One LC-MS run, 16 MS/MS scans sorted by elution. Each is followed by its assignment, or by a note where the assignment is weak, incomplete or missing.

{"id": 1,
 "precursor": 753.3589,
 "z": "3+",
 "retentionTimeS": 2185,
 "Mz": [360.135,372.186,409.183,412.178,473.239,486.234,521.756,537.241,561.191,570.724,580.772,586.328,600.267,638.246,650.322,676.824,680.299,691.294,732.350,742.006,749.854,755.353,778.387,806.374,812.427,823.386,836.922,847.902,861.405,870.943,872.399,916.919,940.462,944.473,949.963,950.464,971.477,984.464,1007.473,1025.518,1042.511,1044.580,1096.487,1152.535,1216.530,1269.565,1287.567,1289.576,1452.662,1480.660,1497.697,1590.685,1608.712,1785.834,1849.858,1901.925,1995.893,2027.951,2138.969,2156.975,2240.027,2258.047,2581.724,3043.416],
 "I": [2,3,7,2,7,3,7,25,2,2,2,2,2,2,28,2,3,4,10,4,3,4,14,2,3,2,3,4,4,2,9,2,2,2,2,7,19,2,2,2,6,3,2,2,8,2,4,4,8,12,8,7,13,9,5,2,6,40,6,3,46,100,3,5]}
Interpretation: TEELNREVAGHTE[Methyl]QLQM[Oxidation]SR
Confidence: probable, 85%
Measured neutral mass: 2257.055 Da
Marked peaks: 409.183: y3, 537.241: y4, 650.322: y5, 778.387: y6, 1785.834: y15, 949.963: y16^2, 2027.951: y17, 2156.975: y18, 360.135: b3, 372.186: b6^2, 872.399: b7, 971.477: b8, 486.234: b8^2, 1042.511: b9, 521.756: b9^2, 1480.660: b13, 1608.712: b14, 861.405: b15^2, 1849.858: b16, 473.239: y4-CH4SO, 586.328: y5-CH4SO, 600.267: y10-NH3^2, 1269.565: y11-H2O, 1497.697: y13-H2O, 749.854: y13-NH3^2, 2138.969: y18-H2O, 732.350: b13-NH3^2, 916.919: b16-NH3^2, 2258.047: prec

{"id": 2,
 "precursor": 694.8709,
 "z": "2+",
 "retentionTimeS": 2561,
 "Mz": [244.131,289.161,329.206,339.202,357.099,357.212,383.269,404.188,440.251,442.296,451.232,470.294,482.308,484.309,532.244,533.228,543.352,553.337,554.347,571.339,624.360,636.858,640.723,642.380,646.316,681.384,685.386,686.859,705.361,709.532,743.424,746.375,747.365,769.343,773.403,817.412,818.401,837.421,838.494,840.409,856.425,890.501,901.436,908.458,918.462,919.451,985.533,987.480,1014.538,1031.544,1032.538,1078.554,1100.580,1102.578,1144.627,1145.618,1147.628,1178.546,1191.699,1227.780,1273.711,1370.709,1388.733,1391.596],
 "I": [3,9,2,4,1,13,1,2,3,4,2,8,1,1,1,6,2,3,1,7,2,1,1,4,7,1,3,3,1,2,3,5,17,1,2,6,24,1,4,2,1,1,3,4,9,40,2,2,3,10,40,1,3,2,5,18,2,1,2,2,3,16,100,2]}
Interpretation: DKILTATIEN[Deamidated]NR
Confidence: secure, 98%
Measured neutral mass: 1387.727 Da
Marked peaks: 289.161: y2, 404.188: y3, 533.228: y4, 646.316: y5, 747.365: y6, 818.401: y7, 919.451: y8, 1032.538: y9, 1145.618: y10, 1273.711: y11, 244.131: b2, 357.212: b3, 470.294: b4, 571.339: b5, 642.380: b6, 743.424: b7, 1100.580: b10, 901.436: y8-H2O, 1014.538: y9-H2O, 339.202: b3-H2O, 553.337: b5-H2O, 624.360: b6-H2O, 838.494: b8-H2O, 543.352: a5, 1388.733: prec

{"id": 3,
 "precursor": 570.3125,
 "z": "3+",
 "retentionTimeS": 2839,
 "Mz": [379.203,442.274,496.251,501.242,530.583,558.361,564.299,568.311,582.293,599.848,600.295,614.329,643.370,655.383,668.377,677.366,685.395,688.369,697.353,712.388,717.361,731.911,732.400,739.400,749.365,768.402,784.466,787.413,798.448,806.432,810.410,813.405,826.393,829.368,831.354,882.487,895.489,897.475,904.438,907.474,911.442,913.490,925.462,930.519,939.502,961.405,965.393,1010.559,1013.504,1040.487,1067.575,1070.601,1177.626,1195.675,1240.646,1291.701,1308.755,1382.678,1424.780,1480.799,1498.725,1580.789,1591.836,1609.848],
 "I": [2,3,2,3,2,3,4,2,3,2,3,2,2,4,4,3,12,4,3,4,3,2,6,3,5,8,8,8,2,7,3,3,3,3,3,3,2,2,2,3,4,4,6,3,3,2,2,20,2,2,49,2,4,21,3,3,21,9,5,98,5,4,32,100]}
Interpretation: VEGDLKGPEVDIK[Formyl]GPK
Confidence: uncertain, 40%
Not ruled out: VEGDLKGPEVDLK[Formyl]GPK, uncertain, 40%
Measured neutral mass: 1707.916 Da
Marked peaks (first sequence): 685.395: y6, 784.466: y7, 913.490: y8, 1010.559: y9, 1067.575: y10, 1195.675: y11, 1308.755: y12, 712.388: y13^2, 1480.799: y14, 1609.848: y15, 925.462: b9, 895.489: y8-H2O, 1291.701: y12-NH3, 731.911: y14-H2O^2, 732.400: y14-NH3^2, 1591.836: y15-H2O, 897.475: a9, 564.299: prec-H2O^3

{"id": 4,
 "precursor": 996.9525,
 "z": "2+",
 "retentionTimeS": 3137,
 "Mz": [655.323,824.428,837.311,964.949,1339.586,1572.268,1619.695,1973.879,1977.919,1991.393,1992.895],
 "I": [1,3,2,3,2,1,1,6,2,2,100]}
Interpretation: YPIEHGIITNW[Oxidation]DDM[Oxidation]EK
Confidence: outside chance, 25%
Measured neutral mass: 1991.890 Da
Marked peaks: 1619.695: y13, 837.311: y6-H2O, 964.949: prec-CH4SO^2, 1992.895: prec

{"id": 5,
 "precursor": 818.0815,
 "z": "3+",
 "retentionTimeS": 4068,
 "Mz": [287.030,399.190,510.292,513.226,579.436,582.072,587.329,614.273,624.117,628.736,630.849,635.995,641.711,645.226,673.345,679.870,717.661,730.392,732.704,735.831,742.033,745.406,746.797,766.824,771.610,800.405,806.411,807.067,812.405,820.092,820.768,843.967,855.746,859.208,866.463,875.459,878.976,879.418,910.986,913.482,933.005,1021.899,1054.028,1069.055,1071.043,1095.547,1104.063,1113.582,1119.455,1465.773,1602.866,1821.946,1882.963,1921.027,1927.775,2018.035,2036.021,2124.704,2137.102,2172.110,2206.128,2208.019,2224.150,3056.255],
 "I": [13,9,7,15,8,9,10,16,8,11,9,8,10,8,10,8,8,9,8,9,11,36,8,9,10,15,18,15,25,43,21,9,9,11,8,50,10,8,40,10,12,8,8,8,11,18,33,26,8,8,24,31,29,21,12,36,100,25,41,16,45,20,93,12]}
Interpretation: EVSTNTAM[Oxidation]IQTSK[Formyl]TEITELRR
Confidence: outside chance, 25%
Measured neutral mass: 2451.223 Da
Marked peaks: 587.329: y9^2, 630.849: y10^2, 745.406: y12^2, 1602.866: y13, 875.459: y14^2, 910.986: y15^2, 2036.021: y17, 2137.102: y18, 1069.055: y18^2, 2224.150: y19, 866.463: y14-H2O^2, 2018.035: y17-H2O, 2206.128: y19-H2O, 1104.063: y19-NH3^2, 399.190: b4-H2O, 513.226: b5-H2O, 614.273: b6-H2O, 812.405: prec-NH3^3

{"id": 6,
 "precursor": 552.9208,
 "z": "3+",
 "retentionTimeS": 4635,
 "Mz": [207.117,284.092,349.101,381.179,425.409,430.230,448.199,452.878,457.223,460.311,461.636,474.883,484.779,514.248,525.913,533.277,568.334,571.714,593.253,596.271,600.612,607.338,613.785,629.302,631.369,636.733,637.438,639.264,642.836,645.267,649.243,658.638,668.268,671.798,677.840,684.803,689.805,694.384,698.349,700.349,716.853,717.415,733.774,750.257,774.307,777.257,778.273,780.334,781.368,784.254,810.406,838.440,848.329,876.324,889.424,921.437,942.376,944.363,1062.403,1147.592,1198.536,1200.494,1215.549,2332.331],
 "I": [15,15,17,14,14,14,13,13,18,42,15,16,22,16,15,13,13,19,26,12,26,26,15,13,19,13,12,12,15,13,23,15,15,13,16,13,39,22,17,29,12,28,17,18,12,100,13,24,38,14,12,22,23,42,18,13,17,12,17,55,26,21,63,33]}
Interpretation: SFYPEEVSSM[Oxidation]VLTK with an aluminium ion in place of three protons (+23.958 Da) (unlocalised)
Confidence: uncertain, 40%
Measured neutral mass: 1655.741 Da
Marked peaks: 460.311: y4, 607.338: y5, 694.384: y6, 777.257: b6, 876.324: b7, 848.329: a7

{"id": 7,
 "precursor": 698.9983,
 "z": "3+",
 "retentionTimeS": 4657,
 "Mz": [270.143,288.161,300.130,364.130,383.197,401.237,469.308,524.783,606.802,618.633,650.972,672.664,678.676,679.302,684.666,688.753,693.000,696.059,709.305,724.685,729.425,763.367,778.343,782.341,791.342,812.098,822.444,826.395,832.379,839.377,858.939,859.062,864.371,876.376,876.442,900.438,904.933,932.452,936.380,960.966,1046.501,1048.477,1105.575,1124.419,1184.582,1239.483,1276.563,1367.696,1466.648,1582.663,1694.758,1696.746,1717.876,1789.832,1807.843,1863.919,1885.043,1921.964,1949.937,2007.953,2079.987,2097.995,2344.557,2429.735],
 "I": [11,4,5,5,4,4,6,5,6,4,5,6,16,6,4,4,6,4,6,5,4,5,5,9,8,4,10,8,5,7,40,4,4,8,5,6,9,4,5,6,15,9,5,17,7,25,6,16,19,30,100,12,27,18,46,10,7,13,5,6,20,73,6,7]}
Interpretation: SSILLDVKPW[Dioxidation]DDETDMAK
Confidence: outside chance, 15%
Not ruled out: SSILLDVKPWDDETDM[Dioxidation]AK, outside chance, 15%
Measured neutral mass: 2093.973 Da
Marked peaks (first sequence): 1239.483: y10, 1466.648: y12, 791.342: y13^2, 1694.758: y14, 1807.843: y15, 960.966: y16^2, 2007.953: y17, 401.237: b4, 1124.419: y9-H2O, 782.341: y13-H2O^2, 839.377: y14-NH3^2, 1789.832: y15-H2O, 270.143: b3-H2O, 693.000: prec-H2O^3

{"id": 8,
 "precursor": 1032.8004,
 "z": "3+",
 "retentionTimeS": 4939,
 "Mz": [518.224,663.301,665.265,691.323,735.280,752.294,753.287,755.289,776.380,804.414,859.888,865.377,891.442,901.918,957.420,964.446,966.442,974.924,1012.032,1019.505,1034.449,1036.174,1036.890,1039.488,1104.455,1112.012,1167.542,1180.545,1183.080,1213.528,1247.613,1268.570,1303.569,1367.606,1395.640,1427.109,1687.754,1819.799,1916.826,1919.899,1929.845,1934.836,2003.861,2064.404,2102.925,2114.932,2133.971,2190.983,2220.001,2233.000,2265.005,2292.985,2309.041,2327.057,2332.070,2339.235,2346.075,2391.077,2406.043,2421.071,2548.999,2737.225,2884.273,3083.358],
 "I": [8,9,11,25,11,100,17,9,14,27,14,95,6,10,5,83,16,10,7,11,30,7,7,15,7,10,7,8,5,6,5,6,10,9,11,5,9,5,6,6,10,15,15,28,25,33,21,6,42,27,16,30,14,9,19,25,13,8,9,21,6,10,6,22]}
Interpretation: VLYDAELSQMQTHVSDTS[Formyl]VVLSM[Oxidation]DNNR
Confidence: outside chance, 10%
Not ruled out: VLYDAELSQMQTHVS[Formyl]DTSVVLSM[Oxidation]DNNR, outside chance, 10%; VLYDAELSQMQTHVSDT[Formyl]SVVLSM[Oxidation]DNNR, outside chance, 10%; VLYDAELSQMQT[Formyl]HVSDTSVVLSM[Oxidation]DNNR, outside chance, 10%
Measured neutral mass: 3095.379 Da
Marked peaks (first sequence): 518.224: y4, 665.265: y5, 752.294: y6, 865.377: y7, 964.446: y8, 1039.488: y18^2, 2292.985: y20, 2406.043: y21, 1303.569: y23^2, 2884.273: y25, 691.323: b6, 804.414: b7, 891.442: b8, 1019.505: b9, 735.280: y6-NH3, 1929.845: y17-NH3, 2114.932: b19-H2O, 1395.640: b25-H2O^2

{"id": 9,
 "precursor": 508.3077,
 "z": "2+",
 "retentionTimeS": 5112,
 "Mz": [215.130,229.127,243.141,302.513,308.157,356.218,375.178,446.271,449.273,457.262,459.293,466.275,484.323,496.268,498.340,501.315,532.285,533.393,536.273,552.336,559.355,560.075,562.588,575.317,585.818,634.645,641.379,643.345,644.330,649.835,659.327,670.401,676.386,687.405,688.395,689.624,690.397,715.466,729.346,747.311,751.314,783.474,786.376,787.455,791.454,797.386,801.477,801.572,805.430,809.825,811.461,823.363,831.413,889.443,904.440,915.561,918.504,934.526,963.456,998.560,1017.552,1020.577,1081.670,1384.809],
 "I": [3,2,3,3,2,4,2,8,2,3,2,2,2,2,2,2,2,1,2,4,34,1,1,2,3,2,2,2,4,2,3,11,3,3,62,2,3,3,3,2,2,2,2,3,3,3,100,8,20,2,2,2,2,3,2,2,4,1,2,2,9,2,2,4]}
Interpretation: TLIEILASR
Confidence: secure, 98%
Measured neutral mass: 1014.601 Da
Marked peaks: 446.271: y4, 559.355: y5, 688.395: y6, 801.477: y7, 457.262: b4, 215.130: y4-NH3^2, 783.474: y7-H2O, 449.273: y8-NH3^2, 552.336: b5-H2O, 356.218: int LIE

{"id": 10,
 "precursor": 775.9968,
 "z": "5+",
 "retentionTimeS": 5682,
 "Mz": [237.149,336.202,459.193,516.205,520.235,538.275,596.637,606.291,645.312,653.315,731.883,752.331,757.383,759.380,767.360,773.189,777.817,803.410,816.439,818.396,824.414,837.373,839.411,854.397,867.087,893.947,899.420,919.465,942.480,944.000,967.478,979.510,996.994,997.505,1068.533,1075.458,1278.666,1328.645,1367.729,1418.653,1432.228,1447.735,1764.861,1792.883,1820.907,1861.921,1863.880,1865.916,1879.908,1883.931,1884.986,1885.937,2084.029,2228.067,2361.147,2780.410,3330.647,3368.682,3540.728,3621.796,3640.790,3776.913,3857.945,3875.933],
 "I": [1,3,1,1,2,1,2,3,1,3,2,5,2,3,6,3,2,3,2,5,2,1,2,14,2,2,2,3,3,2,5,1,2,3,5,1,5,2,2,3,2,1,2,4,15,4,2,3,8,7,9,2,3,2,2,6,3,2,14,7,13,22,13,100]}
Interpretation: VHVGDEDFVHLR[Methyl]VFQSLPHENKPLTLSNYQTNK
Confidence: outside chance, 10%
Not ruled out: VHVGDE[Methyl]DFVHLRVFQSLPHENKPLTLSNYQTNK, outside chance, 10%; VHVGDED[Methyl]FVHLRVFQSLPHENKPLTLSNYQTNK, outside chance, 5%; VHVGD[Methyl]EDFVHLRVFQSLPHENKPLTLSNYQTNK, outside chance, 5%
Measured neutral mass: 3874.948 Da
Marked peaks (first sequence): 653.315: y5, 767.360: y6, 854.397: y7, 967.478: y8, 1068.533: y9, 1278.666: y11, 893.947: y15^2, 1883.931: y16, 942.480: y16^2, 2084.029: y18, 3368.682: y28, 3540.728: y30, 3776.913: y32, 336.202: b3, 752.331: b7, 759.380: b13^2, 1792.883: b15, 1879.908: b16, 996.994: b17^2, 837.373: y7-NH3, 816.439: y14-H2O^2, 1865.916: y16-H2O, 3621.796: y31-H2O, 824.414: b14-NH3^2, 1861.921: b16-H2O, 3875.933: prec, 606.291: int PHENK

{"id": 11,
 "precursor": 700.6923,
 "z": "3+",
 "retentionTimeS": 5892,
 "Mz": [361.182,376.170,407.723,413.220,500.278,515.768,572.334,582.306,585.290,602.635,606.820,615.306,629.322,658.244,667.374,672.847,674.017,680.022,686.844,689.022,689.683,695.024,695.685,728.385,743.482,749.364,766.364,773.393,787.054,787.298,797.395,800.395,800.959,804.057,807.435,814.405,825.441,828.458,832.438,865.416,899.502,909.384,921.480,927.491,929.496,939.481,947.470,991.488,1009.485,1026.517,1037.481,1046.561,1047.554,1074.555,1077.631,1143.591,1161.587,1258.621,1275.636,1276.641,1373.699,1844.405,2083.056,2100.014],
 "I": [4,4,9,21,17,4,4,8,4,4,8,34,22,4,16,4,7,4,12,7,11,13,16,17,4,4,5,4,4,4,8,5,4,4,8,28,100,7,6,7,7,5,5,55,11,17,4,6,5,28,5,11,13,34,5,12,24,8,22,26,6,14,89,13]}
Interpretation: KPVN[Deamidated]VQM[Oxidation]LFSNPLDEPVR
Confidence: favoured, 65%
Not ruled out: KPVNVQ[Deamidated]M[Oxidation]LFSNPLDEPVR, outside chance, 30%
Measured neutral mass: 2099.055 Da
Marked peaks (first sequence): 500.278: y4, 615.306: y5, 728.385: y6, 825.441: y7, 413.220: y7^2, 939.481: y8, 1026.517: y9, 667.374: b6, 814.405: b7, 927.491: b8, 1074.555: b9, 1161.587: b10, 1275.636: b11, 686.844: b12^2, 865.416: b15^2, 807.435: y7-H2O, 921.480: y8-H2O, 1009.485: y9-NH3, 1143.591: b10-H2O, 1258.621: b11-NH3, 629.322: b11-H2O^2, 1046.561: a9, 695.024: prec-NH3^3, 1276.641: b11+i

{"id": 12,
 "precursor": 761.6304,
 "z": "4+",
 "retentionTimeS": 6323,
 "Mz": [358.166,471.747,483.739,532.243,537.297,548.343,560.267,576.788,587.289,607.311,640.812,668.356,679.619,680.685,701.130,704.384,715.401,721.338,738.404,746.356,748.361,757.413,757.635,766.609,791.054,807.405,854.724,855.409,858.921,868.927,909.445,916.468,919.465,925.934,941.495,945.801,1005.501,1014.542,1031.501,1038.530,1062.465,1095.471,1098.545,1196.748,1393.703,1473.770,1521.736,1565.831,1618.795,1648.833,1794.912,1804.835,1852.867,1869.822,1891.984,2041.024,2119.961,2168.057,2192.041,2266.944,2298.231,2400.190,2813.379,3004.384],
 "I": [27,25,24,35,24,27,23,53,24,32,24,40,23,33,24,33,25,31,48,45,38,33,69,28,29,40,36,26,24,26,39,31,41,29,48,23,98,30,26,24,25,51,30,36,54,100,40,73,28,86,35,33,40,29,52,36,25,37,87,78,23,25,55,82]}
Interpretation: no confident match
Measured neutral mass: 3042.492 Da

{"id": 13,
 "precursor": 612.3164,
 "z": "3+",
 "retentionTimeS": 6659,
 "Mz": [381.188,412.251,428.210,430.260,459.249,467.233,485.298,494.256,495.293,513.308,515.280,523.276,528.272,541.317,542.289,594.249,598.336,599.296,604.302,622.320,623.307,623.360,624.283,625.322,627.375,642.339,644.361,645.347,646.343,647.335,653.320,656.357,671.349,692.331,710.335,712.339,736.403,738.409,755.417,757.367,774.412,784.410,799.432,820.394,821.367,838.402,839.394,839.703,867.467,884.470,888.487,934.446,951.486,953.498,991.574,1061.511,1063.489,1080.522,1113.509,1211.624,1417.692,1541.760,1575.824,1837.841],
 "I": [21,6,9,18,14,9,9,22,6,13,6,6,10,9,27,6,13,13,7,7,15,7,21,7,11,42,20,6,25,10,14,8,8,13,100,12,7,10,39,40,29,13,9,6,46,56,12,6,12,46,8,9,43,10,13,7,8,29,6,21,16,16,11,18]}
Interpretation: TLQGLEIELQSQ[Deamidated]LSM[Oxidation]K
Confidence: uncertain, 50%
Not ruled out: TIQGLEIELQSQ[Deamidated]LSM[Oxidation]K, uncertain, 50%
Measured neutral mass: 1833.927 Da
Marked peaks (first sequence): 494.256: y4, 623.307: y5, 710.335: y6, 838.402: y7, 951.486: y8, 1080.522: y9, 867.467: y15^2, 513.308: b5, 642.339: b6, 755.417: b7, 884.470: b8, 646.343: y6-CH4SO, 692.331: y6-H2O, 820.394: y7-H2O, 821.367: y7-NH3, 934.446: y8-NH3, 467.233: y8-H2O^2, 1063.489: y9-NH3, 653.320: y11-NH3^2, 495.293: b5-H2O, 625.322: b6-NH3, 738.409: b7-NH3, 428.210: int QGLE

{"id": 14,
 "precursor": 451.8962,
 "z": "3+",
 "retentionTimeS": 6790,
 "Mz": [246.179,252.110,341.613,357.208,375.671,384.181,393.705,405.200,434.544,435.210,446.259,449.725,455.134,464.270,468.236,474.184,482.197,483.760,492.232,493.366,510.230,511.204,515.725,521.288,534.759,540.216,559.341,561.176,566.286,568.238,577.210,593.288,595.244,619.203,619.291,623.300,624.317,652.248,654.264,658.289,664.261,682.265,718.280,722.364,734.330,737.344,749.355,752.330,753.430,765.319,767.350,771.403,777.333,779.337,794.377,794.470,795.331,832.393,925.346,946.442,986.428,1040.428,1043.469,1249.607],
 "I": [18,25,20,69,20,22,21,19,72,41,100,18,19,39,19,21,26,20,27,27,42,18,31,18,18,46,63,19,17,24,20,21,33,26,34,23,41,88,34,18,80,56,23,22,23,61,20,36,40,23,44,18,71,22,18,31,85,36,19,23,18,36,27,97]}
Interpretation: NLDLDSIIAEVK with an aluminium ion in place of three protons (+23.958 Da) (unlocalised)
Confidence: uncertain, 40%
Measured neutral mass: 1352.667 Da
Marked peaks: 246.179: y2, 446.259: y4, 559.341: y5, 449.725: y8^2, 682.265: b6, 795.331: b7, 357.208: y3-H2O, 577.210: b5-H2O, 777.333: b7-H2O, 654.264: a6, 767.350: a7, 455.134: int DLD[Cation:Al]S

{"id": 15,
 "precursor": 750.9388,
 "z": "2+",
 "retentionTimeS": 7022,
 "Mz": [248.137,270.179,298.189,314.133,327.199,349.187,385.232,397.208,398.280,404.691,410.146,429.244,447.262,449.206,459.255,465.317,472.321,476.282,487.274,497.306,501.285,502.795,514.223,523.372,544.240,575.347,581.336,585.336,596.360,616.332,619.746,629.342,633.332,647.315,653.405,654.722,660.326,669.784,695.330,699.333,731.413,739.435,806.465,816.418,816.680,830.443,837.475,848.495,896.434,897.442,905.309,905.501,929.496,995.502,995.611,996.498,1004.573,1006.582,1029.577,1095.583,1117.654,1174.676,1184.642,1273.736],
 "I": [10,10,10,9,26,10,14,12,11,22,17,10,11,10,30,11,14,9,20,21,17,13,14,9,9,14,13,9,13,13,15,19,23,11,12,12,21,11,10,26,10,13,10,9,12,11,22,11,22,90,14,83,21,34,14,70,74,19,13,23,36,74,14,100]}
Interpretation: NIVGLVGVDQFLVK
Confidence: probable, 90%
Measured neutral mass: 1499.863 Da
Marked peaks: 848.495: y7, 905.501: y8, 1004.573: y9, 502.795: y9^2, 1117.654: y10, 1174.676: y11, 1273.736: y12, 327.199: b3, 497.306: b5, 653.405: b7, 731.413: y6-H2O, 270.179: int IVG

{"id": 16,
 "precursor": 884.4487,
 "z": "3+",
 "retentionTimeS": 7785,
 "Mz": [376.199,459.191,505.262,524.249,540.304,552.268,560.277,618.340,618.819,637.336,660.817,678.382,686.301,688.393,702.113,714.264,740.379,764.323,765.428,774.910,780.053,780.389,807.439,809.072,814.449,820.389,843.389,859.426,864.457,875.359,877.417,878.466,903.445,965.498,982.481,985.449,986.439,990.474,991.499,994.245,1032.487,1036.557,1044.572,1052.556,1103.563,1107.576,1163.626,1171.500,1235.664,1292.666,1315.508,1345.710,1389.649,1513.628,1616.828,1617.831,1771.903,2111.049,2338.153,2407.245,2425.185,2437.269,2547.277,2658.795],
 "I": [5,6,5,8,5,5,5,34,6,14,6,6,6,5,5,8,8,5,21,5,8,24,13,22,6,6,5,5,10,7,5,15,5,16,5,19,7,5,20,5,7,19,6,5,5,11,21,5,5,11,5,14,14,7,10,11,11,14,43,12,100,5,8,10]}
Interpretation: LISPESTVM[Dioxidation]LLEAQAATGGIIDPHR
Confidence: favoured, 70%
Measured neutral mass: 2650.324 Da
Marked peaks: 524.249: y4, 637.336: y5, 807.439: y7, 864.457: y8, 965.498: y9, 1036.557: y10, 1107.576: y11, 1235.664: y12, 618.340: y12^2, 774.910: y15^2, 2338.153: y22, 780.053: y22^3, 2425.185: y23, 809.072: y23^3, 540.304: b5, 990.474: b9, 1103.563: b10, 1345.710: b12, 2111.049: b21-NH3, 878.466: prec-H2O^3

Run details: Organism: Homo sapiens. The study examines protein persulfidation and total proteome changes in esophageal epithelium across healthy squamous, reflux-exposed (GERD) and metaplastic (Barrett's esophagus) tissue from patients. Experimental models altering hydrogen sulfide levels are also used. Sample conditions: material: esophageal biopsy. The digesting enzyme was trypsin. Note that the instrument was timsTOF Pro 2.